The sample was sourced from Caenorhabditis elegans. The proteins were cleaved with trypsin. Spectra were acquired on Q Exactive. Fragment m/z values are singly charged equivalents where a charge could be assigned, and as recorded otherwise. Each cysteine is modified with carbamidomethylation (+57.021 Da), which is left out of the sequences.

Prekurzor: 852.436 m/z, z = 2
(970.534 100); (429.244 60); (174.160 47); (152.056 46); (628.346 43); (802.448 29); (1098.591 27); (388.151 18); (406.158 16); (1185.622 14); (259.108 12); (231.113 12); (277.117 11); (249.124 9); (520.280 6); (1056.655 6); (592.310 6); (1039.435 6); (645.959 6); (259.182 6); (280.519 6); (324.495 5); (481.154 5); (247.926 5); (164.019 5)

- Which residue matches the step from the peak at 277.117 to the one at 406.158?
  Measured gap 129.041 versus residue mass 129.043: a match to glutamate (E).

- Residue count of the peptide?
  Residue count: 16.

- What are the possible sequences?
  EFEISGAPAPIYPGQK
ID confidence: confident, 99%

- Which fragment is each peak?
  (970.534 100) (y9); (429.244 60) (y4); (174.160 47) (unassigned); (152.056 46) (unassigned); (628.346 43) (unassigned); (802.448 29) (y7); (1098.591 27) (y11); (388.151 18) (b3-H2O); (406.158 16) (b3); (1185.622 14) (y12); (259.108 12) (b2-H2O); (231.113 12) (unassigned); (277.117 11) (b2); (249.124 9) (a2); (520.280 6) (unassigned); (1056.655 6) (unassigned); (592.310 6) (y5); (1039.435 6) (unassigned); (645.959 6) (unassigned); (259.182 6) (unassigned); (280.519 6) (unassigned); (324.495 5) (unassigned); (481.154 5) (unassigned); (247.926 5) (unassigned); (164.019 5) (unassigned)

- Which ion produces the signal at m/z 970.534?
  m/z 970.534 is due to y9, that is, the last 9 residues (PAPIYPGQK), charge 1+.